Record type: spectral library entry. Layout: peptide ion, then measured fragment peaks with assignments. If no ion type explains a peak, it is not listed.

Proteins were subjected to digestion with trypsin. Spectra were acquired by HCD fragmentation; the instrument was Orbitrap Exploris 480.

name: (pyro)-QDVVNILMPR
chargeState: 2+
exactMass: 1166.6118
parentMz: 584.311
peak_mz: [104.053, 175.119, 272.172, 298.140, 326.133, 397.209, 403.213, 425.202, 516.298, 539.244, 629.381, 652.331, 726.395, 743.424, 842.495]
RelativeIntensity: [14, 18, 63, 21, 20, 30, 64, 34, 93, 27, 52, 47, 16, 100, 15]
assignment: ["immonium M", "y1", "y2", "a3", "b3", "a4", "y3", "b4", "y4", "b5", "y5", "b6", "y6-NH3", "y6", "y7"]
Certainty: 0.99

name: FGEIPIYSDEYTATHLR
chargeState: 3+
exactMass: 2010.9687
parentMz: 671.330
peak_mz: [102.055, 120.081, 136.075, 175.119, 205.097, 334.139, 678.313, 698.392, 774.382, 783.382, 861.455, 1192.557, 1355.621]
RelativeIntensity: [30, 64, 61, 20, 53, 100, 26, 23, 20, 83, 22, 35, 55]
assignment: ["immonium E", "immonium F", "immonium Y", "y1", "b2", "b3", "y11^2", "y6", "y13-H2O^2", "y13^2", "y7", "y10", "y11"]
Certainty: 0.99